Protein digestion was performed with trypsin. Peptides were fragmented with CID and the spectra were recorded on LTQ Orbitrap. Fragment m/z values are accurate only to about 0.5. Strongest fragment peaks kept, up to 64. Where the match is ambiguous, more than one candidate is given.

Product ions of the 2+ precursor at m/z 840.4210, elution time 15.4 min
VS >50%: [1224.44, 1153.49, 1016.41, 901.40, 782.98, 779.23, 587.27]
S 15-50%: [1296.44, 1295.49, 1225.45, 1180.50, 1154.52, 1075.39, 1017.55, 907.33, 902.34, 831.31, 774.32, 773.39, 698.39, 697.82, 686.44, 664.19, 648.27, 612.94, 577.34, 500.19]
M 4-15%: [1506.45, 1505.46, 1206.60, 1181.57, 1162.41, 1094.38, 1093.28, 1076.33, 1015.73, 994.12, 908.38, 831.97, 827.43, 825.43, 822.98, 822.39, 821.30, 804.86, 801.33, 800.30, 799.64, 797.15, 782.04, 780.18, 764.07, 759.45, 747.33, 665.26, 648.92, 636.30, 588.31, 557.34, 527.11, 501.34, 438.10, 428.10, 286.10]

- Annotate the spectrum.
  1153.49 -> y11, 901.40 -> y9, 1016.41 -> y10, 587.27 -> y5, 1224.44 -> y12, 782.98 -> y16^2, 779.23 -> b8, 773.39 -> y7, 1295.49 -> y13, 697.82 -> y14^2, 648.27 -> y13^2, 831.31 -> precursor-H2O^2, 1154.52 -> y11 iso1, 577.34 -> y11^2, 902.34 -> y9 iso1, 907.33 -> b10, 500.19 -> y4, 1075.39 -> b12-H2O, 664.19 -> b7, 1225.45 -> y12 iso1, 1017.55 -> y10 iso1, 1296.44 -> y13 iso1, 774.32 -> y7 iso1, 1180.50 -> b13, 612.94 -> y12^2, 686.44 -> y6, 1076.33 -> b12-H2O iso1, 780.18 -> b8 iso1, 747.33 -> y15^2, 588.31 -> y5 iso1, 636.30 -> a7, 527.11 -> b6, 428.10 -> a5, 1162.41 -> b13-H2O, 1181.57 -> b13 iso1, 665.26 -> b7 iso1, 501.34 -> y4 iso1, 827.43 -> y8-NH3, 908.38 -> b10 iso1, 1206.60 -> y12-H2O, 438.10 -> b5-H2O

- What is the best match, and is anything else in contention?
  DAVVAAHDGASVSPVER
Posterior probability: 99%